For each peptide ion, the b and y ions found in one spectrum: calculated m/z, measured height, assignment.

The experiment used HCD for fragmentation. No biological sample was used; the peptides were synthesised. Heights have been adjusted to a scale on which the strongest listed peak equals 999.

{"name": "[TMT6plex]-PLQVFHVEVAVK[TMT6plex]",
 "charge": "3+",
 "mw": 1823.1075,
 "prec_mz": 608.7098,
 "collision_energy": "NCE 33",
 "masses": [376.276,440.307,475.344,476.284,505.813,525.819,546.381,568.366,579.348,590.340,639.874,645.450,667.434,675.393,724.927,774.492,814.502,873.561,951.561,1010.620],
 "heights": [270,20,280,999,100,350,450,100,20,699,220,300,210,130,10,400,350,150,40,20],
 "assignment": ["y1","b2","y2","b6^2","y7^2","b7^2","y3","b3","y8^2","b8^2","b9^2","y4","b4","b10^2","b11^2","y5","b5","y6","b6","y7"]}

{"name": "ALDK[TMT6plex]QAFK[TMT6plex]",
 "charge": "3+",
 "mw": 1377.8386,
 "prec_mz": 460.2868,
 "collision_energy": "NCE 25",
 "masses": [185.128,262.176,297.694,300.155,329.210,361.724,376.276,393.240,428.758,502.292,523.344,540.352,594.381,597.866,657.413,722.440,785.472],
 "heights": [170,80,10,90,100,50,519,180,220,30,999,170,629,380,240,160,30],
 "assignment": ["b2","y2^2","y3^2","b3","b4^2","y4^2","y1","b5^2","b6^2","b7^2","y2","y5^2","y3","y6^2","b4","y4","b5"]}

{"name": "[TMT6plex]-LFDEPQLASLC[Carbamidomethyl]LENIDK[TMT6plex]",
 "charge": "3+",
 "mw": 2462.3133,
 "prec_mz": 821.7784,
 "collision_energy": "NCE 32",
 "masses": [343.254,376.276,491.303,560.797,604.387,605.350,718.430,734.392,831.445,847.472,959.504,987.506,1072.588,1120.587,1143.625,1230.657,1233.671,1320.703,1343.741,1391.740,1503.771],
 "heights": [80,589,999,20,340,160,509,679,90,480,739,100,230,370,330,150,70,110,120,40,70],
 "assignment": ["b1","y1","y2","y7^2","y3","b3","y4","b4","b5","y5","b6","y15^2","b7","y7","b8","b9","y8","y9","b10","y10","b11"]}

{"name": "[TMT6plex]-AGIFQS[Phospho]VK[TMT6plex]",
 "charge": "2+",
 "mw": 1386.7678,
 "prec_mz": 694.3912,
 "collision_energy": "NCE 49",
 "masses": [301.207,358.229,376.276,471.313,475.344,618.381,746.440],
 "heights": [490,999,470,460,130,170,70],
 "assignment": ["b1","b2","y1","b3","y2","b4","b5"]}

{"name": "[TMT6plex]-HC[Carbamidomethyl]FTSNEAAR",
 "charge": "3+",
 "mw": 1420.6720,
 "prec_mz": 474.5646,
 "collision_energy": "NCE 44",
 "masses": [175.119,184.118,246.156,264.134,317.193,337.668,367.229,446.236,527.260,560.279,647.311,674.328,748.358],
 "heights": [360,120,110,140,230,20,999,100,370,110,230,30,110],
 "assignment": ["y1","b1^2","y2","b2^2","y3","b3^2","b1","y4","b2","y5","y6","b3","y7"]}

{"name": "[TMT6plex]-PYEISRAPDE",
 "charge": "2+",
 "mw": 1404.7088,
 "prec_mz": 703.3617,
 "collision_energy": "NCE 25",
 "masses": [148.060,263.087,360.140,431.177,488.277,490.286,523.795,619.329,629.835,674.310,732.413,787.394],
 "heights": [30,20,160,60,130,50,130,110,999,50,50,60],
 "assignment": ["y1","y2","y3","y4","b6^2","b2","b7^2","b3","b9^2","y6","b4","y7"]}